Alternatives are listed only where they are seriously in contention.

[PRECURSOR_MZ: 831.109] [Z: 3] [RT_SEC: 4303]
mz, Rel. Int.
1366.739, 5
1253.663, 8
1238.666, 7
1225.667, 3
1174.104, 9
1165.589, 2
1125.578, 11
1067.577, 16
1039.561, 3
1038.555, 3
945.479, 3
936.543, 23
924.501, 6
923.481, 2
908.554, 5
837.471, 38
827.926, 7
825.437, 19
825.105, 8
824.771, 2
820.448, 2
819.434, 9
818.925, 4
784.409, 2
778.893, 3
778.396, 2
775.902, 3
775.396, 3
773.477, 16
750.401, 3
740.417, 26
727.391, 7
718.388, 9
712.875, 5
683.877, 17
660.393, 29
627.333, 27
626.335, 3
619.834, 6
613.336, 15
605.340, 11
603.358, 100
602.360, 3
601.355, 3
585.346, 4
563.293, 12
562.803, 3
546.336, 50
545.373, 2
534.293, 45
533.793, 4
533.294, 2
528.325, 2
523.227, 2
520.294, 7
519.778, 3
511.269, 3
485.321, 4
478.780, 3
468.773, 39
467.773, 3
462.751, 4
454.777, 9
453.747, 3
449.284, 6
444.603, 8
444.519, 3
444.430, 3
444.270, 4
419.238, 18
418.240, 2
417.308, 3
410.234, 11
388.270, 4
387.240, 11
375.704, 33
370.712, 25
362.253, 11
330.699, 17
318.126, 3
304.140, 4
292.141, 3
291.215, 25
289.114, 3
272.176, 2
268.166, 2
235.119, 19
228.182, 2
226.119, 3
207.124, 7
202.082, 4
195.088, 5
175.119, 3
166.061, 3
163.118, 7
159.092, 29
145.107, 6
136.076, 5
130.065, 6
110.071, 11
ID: (itraq4)-K(itraq4)QDLYMWLSNSPHGPSAK(itraq4)
Match confidence: secure, 99%
Also possible: none
Molecular formula: C104[13C]9H175N28[15N]3O30S
Bonds covered: 16 of 17
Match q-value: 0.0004
Protein: Ribosome biogenesis protein BRX1 homolog (BRIX1, Q8TDN6)
Precursor neutral mass: 2490.305 Da
Fragment assignments: immonium H (110.071) | immonium Y (136.076) | immonium W (159.092) | int(HG) (195.088) | int(SN) (202.082) | int(PH-28) (207.124) | int(PH) (235.119) | int(SNS) (289.114) | y1 (291.215) | int(PHG) (292.141) | int(MW) (318.126) | b3^2 (330.699) | y2 (362.253) | y6^2 (370.712) | b4^2 (387.240) | y7-18^2 (410.234) | b1 (417.308) | y7^2 (419.238) | y3 (449.284) | y8-18^2 (453.747) | y8^2 (462.751) | b5^2 (468.773) | y9^2 (519.778) | y4-18 (528.325) | b6^2 (534.293) | y4 (546.336) | y10^2 (563.293) | y5-18 (585.346) | y5 (603.358) | y11^2 (619.834) | b7^2 (627.333) | b3 (660.393) | b8^2 (683.877) | y12^2 (712.875) | b9-18^2 (718.388) | b9^2 (727.391) | y6 (740.417) | b4 (773.477) | b10-17^2 (775.902) | y13^2 (778.396) | y13^2 M+1 (778.893) | b10^2 (784.409) | b11-18^2 (818.925) | y7-17 (820.448) | prec-18^3 (825.105) | prec-17^3 (825.437) | b11^2 (827.926) | y7 (837.471) | y8 (924.501) | b5 (936.543) | y9 (1038.555) | y9 M+1 (1039.561) | b6 (1067.577) | y10 (1125.578) | a7 (1225.667) | y11 (1238.666) | b7 (1253.663) | b8 (1366.739)

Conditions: organism=Homo sapiens. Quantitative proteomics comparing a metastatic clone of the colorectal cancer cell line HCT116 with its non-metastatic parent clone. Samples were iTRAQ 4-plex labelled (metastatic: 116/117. Sample conditions: strain: HCT116; material: cells; health: colorectal cancer; itraq mix: metastatic clone (116, 117) vs non-metastatic parent clone (114, 115). enzyme=trypsin. The mass spectrometer was LTQ Orbitrap Velos.